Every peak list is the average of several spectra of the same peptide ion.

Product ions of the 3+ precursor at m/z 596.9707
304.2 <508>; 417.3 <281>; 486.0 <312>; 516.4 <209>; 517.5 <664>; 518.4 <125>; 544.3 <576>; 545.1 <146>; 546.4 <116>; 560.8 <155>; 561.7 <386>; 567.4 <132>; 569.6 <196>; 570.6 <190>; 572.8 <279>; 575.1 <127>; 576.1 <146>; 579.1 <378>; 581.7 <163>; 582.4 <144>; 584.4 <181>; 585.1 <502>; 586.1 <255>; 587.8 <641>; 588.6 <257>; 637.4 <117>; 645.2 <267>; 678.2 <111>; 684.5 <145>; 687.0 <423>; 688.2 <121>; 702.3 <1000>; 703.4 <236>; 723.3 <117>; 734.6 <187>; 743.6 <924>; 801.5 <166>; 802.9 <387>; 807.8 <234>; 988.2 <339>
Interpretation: AISDVSSAEGAVGEVLER, firm
Modifications: none
Formula: C74H125N21O30
Matched intensity: 53%
Protein match: Uncharacterized hydrolase C215.10 (SPBC215.10, O94314)
Position in protein: 276-293
Peak identities:
- 304.2: y2
- 417.3: y3
- 486.0: b5 or b11-H2O++
- 516.4: y4
- 544.3: b12++
- 572.8: b13++
- 637.4: b14++
- 645.2: y5
- 687.0: b15++
- 702.3: y6
- 703.4: y6 isotope
- 743.6: b16++
- 801.5: y7
- 802.9: y16++
- 807.8: b17++
- 988.2: b11

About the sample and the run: In terms of species, the sample is from Schizosaccharomyces pombe. Fragmentation | CID. Fragment tolerance: 0.5 m/z.